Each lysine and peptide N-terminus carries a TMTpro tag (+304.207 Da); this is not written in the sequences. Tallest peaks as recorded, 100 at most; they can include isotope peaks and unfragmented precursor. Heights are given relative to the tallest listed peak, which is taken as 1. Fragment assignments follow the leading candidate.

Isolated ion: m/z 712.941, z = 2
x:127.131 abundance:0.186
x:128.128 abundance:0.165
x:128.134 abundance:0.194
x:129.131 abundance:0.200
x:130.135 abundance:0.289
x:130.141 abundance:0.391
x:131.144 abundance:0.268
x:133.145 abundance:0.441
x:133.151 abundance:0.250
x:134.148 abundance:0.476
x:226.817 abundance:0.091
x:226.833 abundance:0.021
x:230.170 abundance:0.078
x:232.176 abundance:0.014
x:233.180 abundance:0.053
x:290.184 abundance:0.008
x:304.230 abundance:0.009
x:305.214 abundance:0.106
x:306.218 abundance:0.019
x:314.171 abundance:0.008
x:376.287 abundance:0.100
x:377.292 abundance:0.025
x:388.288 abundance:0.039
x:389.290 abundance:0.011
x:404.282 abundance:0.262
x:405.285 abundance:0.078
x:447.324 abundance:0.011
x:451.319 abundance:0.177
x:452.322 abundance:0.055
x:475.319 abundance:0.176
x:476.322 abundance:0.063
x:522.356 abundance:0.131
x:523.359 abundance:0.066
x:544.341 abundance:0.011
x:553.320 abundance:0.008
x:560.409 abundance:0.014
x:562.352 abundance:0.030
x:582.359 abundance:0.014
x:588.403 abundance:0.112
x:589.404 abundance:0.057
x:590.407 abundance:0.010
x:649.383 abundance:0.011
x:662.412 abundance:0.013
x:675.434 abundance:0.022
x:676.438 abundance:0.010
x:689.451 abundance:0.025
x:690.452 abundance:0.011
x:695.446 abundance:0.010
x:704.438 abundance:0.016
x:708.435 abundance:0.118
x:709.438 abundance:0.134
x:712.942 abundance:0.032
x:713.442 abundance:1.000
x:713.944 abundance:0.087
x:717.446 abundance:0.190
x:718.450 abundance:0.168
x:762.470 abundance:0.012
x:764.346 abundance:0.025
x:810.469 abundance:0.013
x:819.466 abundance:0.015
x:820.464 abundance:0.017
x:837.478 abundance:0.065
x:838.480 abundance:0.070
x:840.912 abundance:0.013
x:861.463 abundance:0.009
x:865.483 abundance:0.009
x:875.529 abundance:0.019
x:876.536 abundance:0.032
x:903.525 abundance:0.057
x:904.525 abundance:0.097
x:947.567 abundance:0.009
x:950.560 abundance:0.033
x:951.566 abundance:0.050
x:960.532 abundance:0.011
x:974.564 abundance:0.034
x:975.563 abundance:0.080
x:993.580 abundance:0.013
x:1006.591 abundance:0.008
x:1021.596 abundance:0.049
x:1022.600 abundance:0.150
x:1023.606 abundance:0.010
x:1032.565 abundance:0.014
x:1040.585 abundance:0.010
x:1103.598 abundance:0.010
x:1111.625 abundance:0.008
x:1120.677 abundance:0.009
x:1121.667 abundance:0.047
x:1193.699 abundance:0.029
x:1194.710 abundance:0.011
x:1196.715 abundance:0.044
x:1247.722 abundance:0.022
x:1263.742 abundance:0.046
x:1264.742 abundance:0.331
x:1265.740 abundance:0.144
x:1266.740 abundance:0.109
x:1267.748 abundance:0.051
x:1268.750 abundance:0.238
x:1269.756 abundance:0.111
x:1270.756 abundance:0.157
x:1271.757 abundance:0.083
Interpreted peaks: 134.148 is reporter | 133.145 is reporter | 130.141 is reporter | 130.135 is reporter | 131.144 is reporter | 404.282 is b1 | 133.151 is reporter | 129.131 is reporter | 128.134 is reporter | 717.446 is b4 | 127.131 is reporter | 451.319 is y1 | 475.319 is b2 | 718.450 is b4 isotope | 128.128 is reporter | 522.356 is y2 | 708.435 is y3 | 588.403 is b3 | 305.214 is tag ion | 376.287 is a1 | 405.285 is b1 isotope | 838.480 is y4 isotope | 523.359 is y2 isotope | 837.478 is y4 | 476.322 is b2 isotope | 589.404 is b3 isotope | 903.525 is b5 | 452.322 is y1 isotope | 1021.596 is y6 | 974.564 is b6 | 950.560 is y5 | 712.942 is precursor 2+ | 377.292 is a1 isotope | 689.451 is a4 | 875.529 is a5 | 306.218 is tag ion isotope | 819.466 is y4-H2O | 560.409 is a3 | 447.324 is a2 | 690.452 is a4 isotope | 590.407 is b3 2nd isotope | 314.171 is internal-ALE
Assignment: VALEWAK (0.99)
Modified residues: only the fixed ones | Chemical formula: C55[13C]14H111N11[15N]4O16 | Calculated monoisotopic mass: 1423.8684 Da | Explained intensity: 58% | Backbone bonds with an ion: 6 of 6 | Taxon: Bdellovibrio bacteriovorus | Measured neutral mass: 1423.867 Da | Order not fixed by the main ion series: none

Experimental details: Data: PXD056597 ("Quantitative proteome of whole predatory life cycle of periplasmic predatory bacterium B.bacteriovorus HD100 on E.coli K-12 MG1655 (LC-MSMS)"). Origin (species): Bdellovibrio bacteriovorus HD100. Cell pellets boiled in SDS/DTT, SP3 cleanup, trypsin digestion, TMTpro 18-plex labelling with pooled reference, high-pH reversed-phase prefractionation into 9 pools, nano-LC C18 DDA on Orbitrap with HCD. Conditions of this sample: strain: HD100 and K-12 MG1655; material: cell pellet; genotype: wild type; medium: Ca/HEPES buffer. Digestion enzyme: trypsin. Data were collected on Orbitrap Fusion Lumos.